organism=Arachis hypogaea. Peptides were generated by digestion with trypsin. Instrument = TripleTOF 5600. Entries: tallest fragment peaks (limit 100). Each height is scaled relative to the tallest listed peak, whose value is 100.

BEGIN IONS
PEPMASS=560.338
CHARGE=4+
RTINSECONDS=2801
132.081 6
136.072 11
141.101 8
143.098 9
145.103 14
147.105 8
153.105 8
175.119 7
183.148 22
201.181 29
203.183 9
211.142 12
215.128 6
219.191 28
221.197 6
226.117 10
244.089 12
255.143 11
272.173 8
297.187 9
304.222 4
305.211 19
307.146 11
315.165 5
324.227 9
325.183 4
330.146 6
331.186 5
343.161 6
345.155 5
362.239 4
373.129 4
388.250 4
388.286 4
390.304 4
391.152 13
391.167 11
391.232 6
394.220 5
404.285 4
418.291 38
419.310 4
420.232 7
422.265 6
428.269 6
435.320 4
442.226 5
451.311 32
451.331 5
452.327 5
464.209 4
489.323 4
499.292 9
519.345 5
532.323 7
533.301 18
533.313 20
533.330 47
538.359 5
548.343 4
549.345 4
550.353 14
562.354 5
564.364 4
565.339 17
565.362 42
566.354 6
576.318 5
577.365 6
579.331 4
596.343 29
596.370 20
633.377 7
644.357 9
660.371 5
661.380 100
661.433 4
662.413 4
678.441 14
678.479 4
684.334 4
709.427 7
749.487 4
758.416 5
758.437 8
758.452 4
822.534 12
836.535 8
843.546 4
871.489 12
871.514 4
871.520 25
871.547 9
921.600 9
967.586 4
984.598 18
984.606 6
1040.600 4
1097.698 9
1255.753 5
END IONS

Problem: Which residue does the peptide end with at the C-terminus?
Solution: K, lysine.

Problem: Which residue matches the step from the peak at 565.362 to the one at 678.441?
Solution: That is a gap of 113.079, so it matches leucine or isoleucine (L/I) (residue mass 113.084).

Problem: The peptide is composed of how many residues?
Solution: A total of 15 residues.

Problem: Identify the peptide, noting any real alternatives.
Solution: (+304.21)-LDQPIILTGFSALNK(+304.21)
Match confidence: secure, 99%
Also possible: -

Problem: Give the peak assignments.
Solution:
y1	451.311
y2	565.362
y3	678.441
y4	749.487
y7	1040.600
b1	418.291
b2	533.330
b3	661.380
b4	758.437
b5	871.520
b6	984.606
b7	1097.698
b9	1255.753
y2-NH3	548.343
b3-NH3	644.357
b6-NH3	967.586
a1	390.304
a3	633.377
PII internal	324.227
PIILT internal	538.359
whole tag	305.211